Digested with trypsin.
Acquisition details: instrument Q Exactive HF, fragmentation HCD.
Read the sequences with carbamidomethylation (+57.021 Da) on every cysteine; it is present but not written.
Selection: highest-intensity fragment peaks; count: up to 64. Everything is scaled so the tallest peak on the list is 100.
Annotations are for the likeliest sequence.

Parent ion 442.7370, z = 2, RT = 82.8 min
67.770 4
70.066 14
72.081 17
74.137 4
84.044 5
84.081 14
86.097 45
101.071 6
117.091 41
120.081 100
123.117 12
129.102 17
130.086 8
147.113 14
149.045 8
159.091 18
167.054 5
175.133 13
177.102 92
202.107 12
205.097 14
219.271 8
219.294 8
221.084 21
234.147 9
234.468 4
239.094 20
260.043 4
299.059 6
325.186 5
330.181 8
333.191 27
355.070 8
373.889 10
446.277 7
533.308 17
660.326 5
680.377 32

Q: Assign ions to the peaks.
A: y(1) +K (147.113), y(2) +W (333.191), y(3) +L (446.277), y(4) +S (533.308), y(5) +F (680.377), b(2) +GF (205.097), y(1)-H2O (129.102), y(1)-NH3 (130.086), a(2) (177.102), imm. K-NH3 (84.081), imm. L/I (86.097), imm. F (120.081), imm. W (159.091)

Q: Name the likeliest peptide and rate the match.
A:
  GFFSLWK: very strong

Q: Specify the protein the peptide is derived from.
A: Mitochondrial 2-oxoglutarate/malate carrier protein (SLC25A11, Q02978), residues 274 to 280.